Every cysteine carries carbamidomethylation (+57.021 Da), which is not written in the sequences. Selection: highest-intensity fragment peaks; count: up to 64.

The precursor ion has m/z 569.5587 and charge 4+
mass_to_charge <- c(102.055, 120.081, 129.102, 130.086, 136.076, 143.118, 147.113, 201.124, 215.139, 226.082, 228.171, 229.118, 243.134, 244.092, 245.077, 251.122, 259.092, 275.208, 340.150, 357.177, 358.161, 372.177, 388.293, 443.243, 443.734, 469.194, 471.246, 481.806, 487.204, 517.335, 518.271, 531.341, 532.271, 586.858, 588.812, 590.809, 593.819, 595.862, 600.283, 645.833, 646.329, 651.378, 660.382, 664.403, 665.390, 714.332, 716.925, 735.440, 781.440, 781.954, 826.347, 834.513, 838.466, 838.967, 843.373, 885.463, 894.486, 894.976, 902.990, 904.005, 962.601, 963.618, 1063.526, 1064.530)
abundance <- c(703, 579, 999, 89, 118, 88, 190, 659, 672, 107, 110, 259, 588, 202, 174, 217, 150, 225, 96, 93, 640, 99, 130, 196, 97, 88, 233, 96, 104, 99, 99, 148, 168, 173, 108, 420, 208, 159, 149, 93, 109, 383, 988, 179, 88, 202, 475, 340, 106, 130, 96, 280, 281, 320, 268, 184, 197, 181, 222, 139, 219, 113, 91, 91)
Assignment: IEDLENEIEEVKVAFEIKK (confidence 0.99)
Mods: none; Theoretical neutral mass: 2274.1995 Da; Mass error: +2.7 ppm; Backbone bonds with an ion: 17 of 18; Precursor neutral mass: 2274.206 Da
Peak annotations: 129.102 (y1-H2O); 660.382 (y11^2+); 102.055 (Imm-E); 215.139 (a2); 201.124 (int(DL-CO)); 358.161 (b3); 243.134 (b2); 120.081 (Imm-F); 716.925 (y12^2+); 651.378 (y11-H2O^2+); 735.440 (y6); 838.967 (y14^2+ isotope); 838.466 (y14^2+); 834.513 (y7); 843.373 (b7); 229.118 (int(DL)); 471.246 (b4); 275.208 (y2); 902.990 (y15^2+); 962.601 (y8); 244.092 (int(EN)); 714.332 (b6); 147.113 (y1); 664.403 (y5); 245.077 (int(ED)); 586.858 (y10-H2O^2+); 595.862 (y10^2+); 259.092 (int(EE)); 600.283 (b5); 531.341 (y9^2+); 388.293 (y3); 228.171 (int(VK)); 226.082 (int(EN-H2O)); 781.440 (y13^2+); 487.204 (int(EDLE)); 372.177 (int(EIE)); 517.335 (y4); 826.347 (b7-NH3); 481.806 (y8^2+); 340.150 (b3-H2O); 357.177 (int(LEN)); 130.086 (y1-NH3)

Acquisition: The sample under study is from Homo sapiens. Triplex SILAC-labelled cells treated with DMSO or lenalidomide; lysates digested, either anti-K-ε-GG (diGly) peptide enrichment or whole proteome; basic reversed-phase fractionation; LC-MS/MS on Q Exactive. Experimental condition: extract: whole proteome; method: triplex SILAC (light/medium/heavy), basic reversed-phase fractionation, Q Exactive; silac mix: light DMSO, medium lenalidomide 1 uM, heavy lenalidomide 10 uM; fraction: 04. The peptides come from proteins digested with trypsin. Ion dissociation was performed by HCD.